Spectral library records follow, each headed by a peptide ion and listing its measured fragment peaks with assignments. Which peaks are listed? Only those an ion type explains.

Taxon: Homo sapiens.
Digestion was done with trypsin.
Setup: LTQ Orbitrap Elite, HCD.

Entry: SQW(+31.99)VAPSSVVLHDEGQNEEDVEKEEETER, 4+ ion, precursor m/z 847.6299
169.097	8	internal AP
175.119	9	y1
188.102	9	a2
199.072	10	b2-NH3
216.098	87	b2
290.151	31	internal W(+31.99)V-CO
318.145	26	internal W(+31.99)V
371.192	13	internal PSSV
417.142	9	b3-NH3
434.167	100	b3
533.238	21	b4
574.782	9	y9++
632.296	10	y10++
663.300	9	y5
696.822	9	y11++
792.335	19	y6
896.417	10	y23+++
910.907	9	y15++
920.434	20	y7
928.753	94	y24+++
952.434	81	y25+++
985.453	12	y26+++
1032.918	17	y17++
1049.477	22	y8
1058.151	35	y27+++
1101.456	48	y18++
1148.544	14	y9
1157.999	31	y19++
1207.538	24	y20++
1263.564	13	y10
1300.586	13	y22++
1344.096	15	y23++
1392.626	34	y11
1428.137	12	y25++
Certainty: highly likely, 90%

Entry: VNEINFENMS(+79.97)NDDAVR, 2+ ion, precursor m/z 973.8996
102.055	5	E immonium
120.081	8	F immonium
175.119	18	y1
186.124	8	a2
197.093	11	b2-NH3
214.119	72	b2
216.098	10	internal NE-CO
226.083	6	internal NE-H2O
228.136	7	internal IN
234.126	7	internal NF-CO
244.093	39	internal NE
262.121	7	internal NF
315.169	6	a3
326.135	17	b3-NH3
339.168	6	internal NEI-H2O
343.161	100	b3
345.225	18	y3
357.178	16	internal NEI
428.254	7	a4
456.244	7	b4
460.250	14	y4
553.265	6	b5-NH3
689.317	11	y6
717.367	5	b6
758.344	11	y7-H3PO4
856.323	8	y7
889.382	29	y8-H3PO4
1003.427	38	y9-H3PO4
1101.402	9	y9
1132.469	34	y10-H3PO4
1212.439	6	y10-H2O
1230.451	8	y10
1279.538	33	y11-H3PO4
1280.541	33	y11-H3PO4 iso1
1377.536	21	y11
1393.580	57	y12-H3PO4
1394.586	62	y12-H3PO4 iso1
1491.556	16	y12
1506.663	13	y13-H3PO4
1507.665	18	y13-H3PO4 iso1
1635.712	8	y14-H3PO4
Certainty: almost certain, 99%